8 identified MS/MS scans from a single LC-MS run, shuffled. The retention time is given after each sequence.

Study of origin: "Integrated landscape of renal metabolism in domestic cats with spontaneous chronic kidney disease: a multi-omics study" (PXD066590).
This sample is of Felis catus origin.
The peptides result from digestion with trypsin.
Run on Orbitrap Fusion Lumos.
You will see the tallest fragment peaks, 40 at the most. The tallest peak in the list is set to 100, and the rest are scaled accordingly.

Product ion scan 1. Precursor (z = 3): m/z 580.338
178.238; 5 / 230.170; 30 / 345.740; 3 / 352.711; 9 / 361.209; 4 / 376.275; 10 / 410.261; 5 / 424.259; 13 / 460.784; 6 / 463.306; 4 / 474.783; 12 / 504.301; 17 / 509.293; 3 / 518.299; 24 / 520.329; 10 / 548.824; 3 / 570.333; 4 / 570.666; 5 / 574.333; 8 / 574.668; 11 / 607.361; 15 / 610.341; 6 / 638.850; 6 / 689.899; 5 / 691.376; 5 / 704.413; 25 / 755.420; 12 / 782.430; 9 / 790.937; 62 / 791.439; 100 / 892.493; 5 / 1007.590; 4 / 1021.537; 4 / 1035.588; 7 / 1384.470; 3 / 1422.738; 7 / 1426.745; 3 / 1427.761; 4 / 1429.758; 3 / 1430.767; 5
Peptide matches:
* [+229.1629]-MK[+229.1629]ETSPSGSK[+229.1629] [high, 99%]
Peak identities:
- y1, 376.28
- y2, 463.31
- y3, 520.33
- y4, 607.36
- y5, 704.41
- y5(2+), 352.71
- y6, 791.44
- y7, 892.49
- y8, 1021.54
- y9(2+), 689.90
- b1, 361.21
- b3(2+), 424.26
- b4(2+), 474.78
- b5, 1035.59
- b5(2+), 518.30
- b7(2+), 610.34
- b8(2+), 638.85
- b5-18(2+), 509.29
- a5, 1007.59
- precursor-18(3+), 574.33
- cleaved tag, 230.17
- precursor-18(3+) isotope, 574.67
RT (min): 24.0

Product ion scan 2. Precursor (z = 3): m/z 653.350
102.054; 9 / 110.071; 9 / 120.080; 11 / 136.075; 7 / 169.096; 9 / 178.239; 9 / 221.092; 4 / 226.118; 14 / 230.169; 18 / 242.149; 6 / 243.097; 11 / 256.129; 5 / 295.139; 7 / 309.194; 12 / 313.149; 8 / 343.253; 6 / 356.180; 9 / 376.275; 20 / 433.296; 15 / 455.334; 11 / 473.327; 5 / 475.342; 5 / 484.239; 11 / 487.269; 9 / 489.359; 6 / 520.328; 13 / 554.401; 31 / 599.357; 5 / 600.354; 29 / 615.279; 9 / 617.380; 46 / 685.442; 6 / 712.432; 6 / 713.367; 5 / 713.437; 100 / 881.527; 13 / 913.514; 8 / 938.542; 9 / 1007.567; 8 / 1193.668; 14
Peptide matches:
* [+42.0106]-AELQMLLEEEIPSGK[+229.1629] [high, 99%]
Peak identities:
- y1, 376.28
- y2, 433.30
- y3, 520.33
- y4, 617.38
- y4(2+), 309.19
- b2, 243.10
- b3, 356.18
- b4, 484.24
- b5, 615.28
- y4-17, 600.35
- y5-17, 713.44
- internal LQ, 242.15
- immonium E, 102.05
- cleaved tag, 230.17
RT (min): 165.2

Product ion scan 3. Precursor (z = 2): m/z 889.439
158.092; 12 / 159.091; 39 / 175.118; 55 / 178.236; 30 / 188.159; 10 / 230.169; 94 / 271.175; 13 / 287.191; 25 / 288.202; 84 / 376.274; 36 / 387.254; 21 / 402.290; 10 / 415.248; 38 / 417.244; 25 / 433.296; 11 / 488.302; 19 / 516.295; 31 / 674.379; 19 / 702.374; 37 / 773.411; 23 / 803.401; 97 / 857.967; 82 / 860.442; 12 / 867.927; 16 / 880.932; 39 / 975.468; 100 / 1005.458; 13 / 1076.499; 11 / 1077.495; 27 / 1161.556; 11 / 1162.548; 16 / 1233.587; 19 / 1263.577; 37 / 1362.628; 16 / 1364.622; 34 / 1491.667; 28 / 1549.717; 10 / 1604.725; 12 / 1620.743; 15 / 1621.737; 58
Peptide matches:
* [+229.1629]-GQTWASDWAEELR [high, 99%]
Peak identities:
- y1, 175.12
- y2, 288.20
- y3, 417.24
- y6, 803.40
- y8, 1005.46
- y9, 1076.50
- y12, 1491.67
- b1, 287.19
- b2, 415.25
- b3, 516.30
- b4, 702.37
- b5, 773.41
- b6, 860.44
- b7, 975.47
- b8, 1161.56
- y1-17, 158.09
- y2-17, 271.18
- a2, 387.25
- a3, 488.30
- a4, 674.38
- immonium W, 159.09
- cleaved tag, 230.17
RT (min): 128.4

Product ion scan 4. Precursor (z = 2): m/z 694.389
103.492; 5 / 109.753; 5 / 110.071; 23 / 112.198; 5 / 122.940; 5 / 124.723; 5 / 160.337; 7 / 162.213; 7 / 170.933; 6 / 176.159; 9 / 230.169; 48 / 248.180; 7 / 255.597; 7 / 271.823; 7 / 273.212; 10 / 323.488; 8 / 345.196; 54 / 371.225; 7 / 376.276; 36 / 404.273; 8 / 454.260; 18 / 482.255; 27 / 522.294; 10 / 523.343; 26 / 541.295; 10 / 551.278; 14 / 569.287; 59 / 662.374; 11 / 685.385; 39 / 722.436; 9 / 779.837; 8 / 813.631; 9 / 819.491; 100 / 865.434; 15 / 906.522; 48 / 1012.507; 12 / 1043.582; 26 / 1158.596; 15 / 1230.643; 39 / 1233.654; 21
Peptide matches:
* [+229.1629]-DHSPAQFK[+229.1629] [high, 99%]
Peak identities:
- y1, 376.28
- y2, 523.34
- y4, 722.44
- y5, 819.49
- y6, 906.52
- y7, 1043.58
- y7(2+), 522.29
- b1, 345.20
- b2, 482.26
- b3, 569.29
- b6, 865.43
- b7, 1012.51
- b3-18, 551.28
- a2, 454.26
- a3, 541.30
- precursor-18(2+), 685.39
- immonium H, 110.07
- cleaved tag, 230.17
RT (min): 25.2

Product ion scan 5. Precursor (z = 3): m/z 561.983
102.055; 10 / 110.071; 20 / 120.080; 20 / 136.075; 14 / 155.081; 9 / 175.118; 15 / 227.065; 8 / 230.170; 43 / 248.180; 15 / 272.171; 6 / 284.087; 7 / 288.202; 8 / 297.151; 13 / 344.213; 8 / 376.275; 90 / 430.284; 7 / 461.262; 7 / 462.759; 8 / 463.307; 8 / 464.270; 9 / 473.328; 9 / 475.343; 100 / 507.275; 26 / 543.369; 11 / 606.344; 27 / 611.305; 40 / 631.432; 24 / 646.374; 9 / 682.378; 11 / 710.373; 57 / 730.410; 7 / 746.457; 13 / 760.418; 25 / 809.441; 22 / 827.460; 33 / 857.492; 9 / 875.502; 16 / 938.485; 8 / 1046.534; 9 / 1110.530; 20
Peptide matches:
* [+229.1629]-FSM[+15.9949]VVEDGVVK[+229.1629] [high, 99%]
Peak identities:
- y1, 376.28
- y2, 475.34
- y4, 631.43
- y5, 746.46
- y6, 875.50
- b2, 464.27
- b3, 611.31
- b4, 710.37
- b5, 809.44
- b6, 938.49
- b8, 1110.53
- y6-18, 857.49
- b4-64, 646.37
- b8-64, 1046.53
- a4, 682.38
- immonium E, 102.06
- immonium F, 120.08
- cleaved tag, 230.17
RT (min): 111.3

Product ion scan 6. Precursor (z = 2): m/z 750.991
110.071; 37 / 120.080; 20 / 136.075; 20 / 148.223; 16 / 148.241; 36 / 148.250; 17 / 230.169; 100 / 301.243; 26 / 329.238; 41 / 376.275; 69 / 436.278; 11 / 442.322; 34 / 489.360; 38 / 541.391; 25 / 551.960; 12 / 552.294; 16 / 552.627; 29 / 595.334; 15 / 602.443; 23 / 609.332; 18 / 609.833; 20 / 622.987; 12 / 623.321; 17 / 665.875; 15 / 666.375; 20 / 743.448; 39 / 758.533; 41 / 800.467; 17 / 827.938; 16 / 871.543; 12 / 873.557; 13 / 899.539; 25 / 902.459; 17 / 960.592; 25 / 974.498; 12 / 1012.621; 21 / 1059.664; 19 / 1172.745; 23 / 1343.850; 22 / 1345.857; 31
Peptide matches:
* [+229.1629]-VLVSDGVILK[+229.1629] [high, 99%]
Peak identities:
- y1, 376.28
- y2, 489.36
- y3, 602.44
- y5, 758.53
- y6, 873.56
- y7, 960.59
- y8, 1059.66
- y9, 1172.75
- b1, 329.24
- b2, 442.32
- b3, 541.39
- b5, 743.45
- b6, 800.47
- b7, 899.54
- b8, 1012.62
- a1, 301.24
- a7, 871.54
- cleaved tag, 230.17
RT (min): 124.3

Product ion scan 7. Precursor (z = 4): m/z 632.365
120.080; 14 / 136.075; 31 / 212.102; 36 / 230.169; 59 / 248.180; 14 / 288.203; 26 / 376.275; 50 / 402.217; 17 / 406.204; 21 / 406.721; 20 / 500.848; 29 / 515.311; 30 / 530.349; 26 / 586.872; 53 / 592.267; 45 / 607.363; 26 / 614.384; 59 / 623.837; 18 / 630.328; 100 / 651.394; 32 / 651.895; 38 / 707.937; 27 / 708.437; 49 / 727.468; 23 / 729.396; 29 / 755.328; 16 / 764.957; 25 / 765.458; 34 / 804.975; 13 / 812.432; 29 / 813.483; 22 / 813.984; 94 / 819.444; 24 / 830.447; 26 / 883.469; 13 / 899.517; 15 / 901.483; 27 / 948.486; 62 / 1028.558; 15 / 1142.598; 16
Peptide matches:
* [+229.1629]-GDLDVTAPNLEGDLK[+229.1629]GPK[+229.1629] [high, 99%]
Peak identities:
- y1, 376.28
- y3, 530.35
- y5(2+), 500.85
- y7(2+), 586.87
- y8(2+), 651.39
- y9(2+), 707.94
- y10(2+), 764.96
- y11(2+), 813.48
- b2, 402.22
- b4, 630.33
- b5, 729.40
- b6, 830.45
- b7, 901.48
- y11-17(2+), 804.98
- b6-18, 812.43
- b7-18, 883.47
- internal PN, 212.10
- cleaved tag, 230.17
- y8(2+) isotope, 651.90
- y10(2+) isotope, 765.46
RT (min): 115.7

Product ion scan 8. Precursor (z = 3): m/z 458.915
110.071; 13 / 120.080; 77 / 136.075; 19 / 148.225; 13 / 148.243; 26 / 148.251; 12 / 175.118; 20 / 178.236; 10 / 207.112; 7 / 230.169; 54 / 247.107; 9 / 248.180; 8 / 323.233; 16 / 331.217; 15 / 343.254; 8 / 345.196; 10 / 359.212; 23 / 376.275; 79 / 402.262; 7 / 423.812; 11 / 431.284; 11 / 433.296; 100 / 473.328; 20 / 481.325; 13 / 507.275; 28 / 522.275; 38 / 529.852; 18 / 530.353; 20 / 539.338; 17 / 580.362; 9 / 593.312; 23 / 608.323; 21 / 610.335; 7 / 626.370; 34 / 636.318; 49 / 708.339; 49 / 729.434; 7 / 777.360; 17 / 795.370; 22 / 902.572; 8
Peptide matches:
* [+229.1629]-EYADSFGK[+229.1629] [high, 99%]
Peak identities:
- y1, 376.28
- y2, 433.30
- y3, 580.36
- b1, 359.21
- b2, 522.28
- b3, 593.31
- b4, 708.34
- b5, 795.37
- b5-18, 777.36
- a1, 331.22
- immonium F, 120.08
- immonium Y, 136.08
- cleaved tag, 230.17
RT (min): 55.7